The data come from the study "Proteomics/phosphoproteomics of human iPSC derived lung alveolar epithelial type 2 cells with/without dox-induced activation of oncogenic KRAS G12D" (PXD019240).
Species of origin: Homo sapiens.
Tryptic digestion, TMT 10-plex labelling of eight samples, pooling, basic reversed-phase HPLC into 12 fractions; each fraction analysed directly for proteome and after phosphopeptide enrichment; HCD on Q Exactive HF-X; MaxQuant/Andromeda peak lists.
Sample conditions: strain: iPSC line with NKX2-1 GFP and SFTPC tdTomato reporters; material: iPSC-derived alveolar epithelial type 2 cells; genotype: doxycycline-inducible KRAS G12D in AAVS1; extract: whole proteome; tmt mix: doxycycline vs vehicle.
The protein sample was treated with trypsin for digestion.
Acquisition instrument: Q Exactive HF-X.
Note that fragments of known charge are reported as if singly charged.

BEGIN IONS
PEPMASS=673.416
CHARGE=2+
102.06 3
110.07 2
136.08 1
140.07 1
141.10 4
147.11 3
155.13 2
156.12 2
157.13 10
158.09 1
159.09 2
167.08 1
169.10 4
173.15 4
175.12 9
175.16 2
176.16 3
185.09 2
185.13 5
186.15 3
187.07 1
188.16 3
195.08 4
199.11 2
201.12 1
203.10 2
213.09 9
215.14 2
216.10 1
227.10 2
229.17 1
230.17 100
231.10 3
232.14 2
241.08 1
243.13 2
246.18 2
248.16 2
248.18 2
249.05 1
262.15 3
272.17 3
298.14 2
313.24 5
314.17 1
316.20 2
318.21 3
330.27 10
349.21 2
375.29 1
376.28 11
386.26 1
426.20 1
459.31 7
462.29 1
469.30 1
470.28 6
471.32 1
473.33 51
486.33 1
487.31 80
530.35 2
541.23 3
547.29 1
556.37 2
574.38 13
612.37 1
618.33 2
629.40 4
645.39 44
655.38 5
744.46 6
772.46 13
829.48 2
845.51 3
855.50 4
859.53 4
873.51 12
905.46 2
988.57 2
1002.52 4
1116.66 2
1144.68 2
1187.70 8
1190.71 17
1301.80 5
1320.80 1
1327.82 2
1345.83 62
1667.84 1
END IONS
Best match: K[TMT6plex]EWVTPK[TMT6plex] (medium, 65%)
Neutral mass: 1344.817 Da
Assignments: imm E at 102.06, imm W at 159.09, TP internal at 199.11, VT internal at 201.12, tag ion at 230.17, a1+ at 330.27, y1+ at 376.28, a2+ at 459.31, b2-H2O+ at 469.30, b2-NH3+ at 470.28, y2+ at 473.33, b2+ at 487.31, y3-H2O+ at 556.37, y3+ at 574.38, a3+ at 645.39, b3-H2O+ at 655.38, a4+ at 744.46, b4+ at 772.46, a5+ at 845.51, b5-H2O+ at 855.50, y5+ at 859.53, b5+ at 873.51, y6+ at 988.57, prec+ at 1345.83